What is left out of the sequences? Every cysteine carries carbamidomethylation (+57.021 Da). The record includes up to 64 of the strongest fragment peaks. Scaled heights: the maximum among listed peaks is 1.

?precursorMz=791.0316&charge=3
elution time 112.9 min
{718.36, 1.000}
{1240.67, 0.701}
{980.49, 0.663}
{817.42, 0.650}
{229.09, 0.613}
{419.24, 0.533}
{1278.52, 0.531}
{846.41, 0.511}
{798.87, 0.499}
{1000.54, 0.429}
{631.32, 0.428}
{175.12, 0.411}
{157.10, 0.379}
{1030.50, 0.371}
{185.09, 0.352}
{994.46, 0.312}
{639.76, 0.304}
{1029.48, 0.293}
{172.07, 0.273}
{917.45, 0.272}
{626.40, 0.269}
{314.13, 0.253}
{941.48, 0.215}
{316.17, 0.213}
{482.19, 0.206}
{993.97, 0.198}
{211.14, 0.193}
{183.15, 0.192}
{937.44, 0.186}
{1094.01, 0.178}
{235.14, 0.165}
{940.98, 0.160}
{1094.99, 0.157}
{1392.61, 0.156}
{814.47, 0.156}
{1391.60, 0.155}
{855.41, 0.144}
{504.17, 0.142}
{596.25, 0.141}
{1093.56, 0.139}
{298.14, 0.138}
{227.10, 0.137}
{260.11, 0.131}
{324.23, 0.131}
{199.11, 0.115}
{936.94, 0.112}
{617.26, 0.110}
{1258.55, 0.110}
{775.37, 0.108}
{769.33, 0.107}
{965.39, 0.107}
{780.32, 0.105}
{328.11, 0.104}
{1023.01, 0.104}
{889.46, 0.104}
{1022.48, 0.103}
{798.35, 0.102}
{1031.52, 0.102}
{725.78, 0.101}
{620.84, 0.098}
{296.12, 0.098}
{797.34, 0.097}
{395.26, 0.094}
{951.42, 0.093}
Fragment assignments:
- 718.36: y6
- 980.49: y8
- 817.42: y7
- 419.24: y3
- 1278.52: b12
- 846.41: y15-H2O(2+)
- 798.87: y14(2+)
- 631.32: y5
- 175.12: y1
- 157.10: a2
- 185.09: b2
- 994.46: y17(2+) isotope
- 1029.48: y18(2+)
- 314.13: b3
- 316.17: y5(2+)
- 482.19: b5-NH3
- 993.97: y17(2+)
- 211.14: int(LP)
- 183.15: int(LP-CO)
- 937.44: y16(2+) isotope
- 1094.01: y19(2+)
- 1392.61: b13 isotope
- 1391.60: b13
- 855.41: y15(2+)
- 504.17: int(PGPD(na)D)
- 1093.56: y9
- 298.14: int(PEA)
- 227.10: int(PE)
- 199.11: int(PE-CO)
- 936.94: y16(2+)
- 775.37: b7
- 296.12: b3-H2O
ID: SPEANYLPGPDDIYVSPDMIR with a sodium ion in place of a proton (+21.982 Da) (unlocalised)
Estimated probability: 0.90
Observed mass: 2370.073 Da

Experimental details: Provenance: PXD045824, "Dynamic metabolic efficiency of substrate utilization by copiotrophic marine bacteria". Organisms in this study: Alteromonas macleodii and Ruegeria pomeroyi DSS-3. Conditions of this sample: strain: DSS-3; material: cells; medium: acetate. Peptides were generated by digestion with trypsin. Spectra from Orbitrap Fusion.